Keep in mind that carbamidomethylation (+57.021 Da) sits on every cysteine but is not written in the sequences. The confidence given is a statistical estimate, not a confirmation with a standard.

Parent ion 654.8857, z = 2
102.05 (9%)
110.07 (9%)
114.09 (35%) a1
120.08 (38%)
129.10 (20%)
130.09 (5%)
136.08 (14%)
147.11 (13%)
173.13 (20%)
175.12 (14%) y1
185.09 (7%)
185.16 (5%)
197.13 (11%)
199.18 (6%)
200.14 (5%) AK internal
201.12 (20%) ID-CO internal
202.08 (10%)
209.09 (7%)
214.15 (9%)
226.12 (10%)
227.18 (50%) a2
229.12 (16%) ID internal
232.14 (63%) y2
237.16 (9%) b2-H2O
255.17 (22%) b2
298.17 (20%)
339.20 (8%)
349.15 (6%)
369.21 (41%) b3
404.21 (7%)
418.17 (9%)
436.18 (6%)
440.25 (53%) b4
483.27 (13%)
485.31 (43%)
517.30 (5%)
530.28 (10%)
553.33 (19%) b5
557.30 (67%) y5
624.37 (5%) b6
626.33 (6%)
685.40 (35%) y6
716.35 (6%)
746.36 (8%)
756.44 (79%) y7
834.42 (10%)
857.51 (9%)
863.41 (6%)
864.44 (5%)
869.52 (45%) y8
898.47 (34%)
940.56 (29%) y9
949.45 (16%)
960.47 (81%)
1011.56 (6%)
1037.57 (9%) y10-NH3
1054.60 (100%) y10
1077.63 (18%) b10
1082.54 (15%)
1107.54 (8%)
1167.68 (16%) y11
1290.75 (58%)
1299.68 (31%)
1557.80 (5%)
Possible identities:
#1 [+42.0106]-VINALAKPIDGR, 85%
Modified residues: acetylation on the N-terminus
Chemical formula: C58H101N17O17
Calculated monoisotopic mass: 1307.7561 Da

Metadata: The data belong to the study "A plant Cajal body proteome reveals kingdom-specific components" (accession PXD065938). The sample comes from Nicotiana benthamiana. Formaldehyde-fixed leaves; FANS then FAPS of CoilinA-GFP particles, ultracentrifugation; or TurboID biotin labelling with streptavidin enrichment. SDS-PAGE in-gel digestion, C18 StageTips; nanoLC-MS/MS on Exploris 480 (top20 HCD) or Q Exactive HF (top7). Experimental condition: material: leaf nuclear fractions and isolated Cajal bodies; extract: fluorescence-activated sorted nuclei and particles, crosslink reversed; method: label-free, Orbitrap Exploris 480, top20 HCD; pooled peak list. Peptides were generated by digestion with trypsin. Processing: isotope clusters collapsed and converted to charge 1; other peaks left as measured.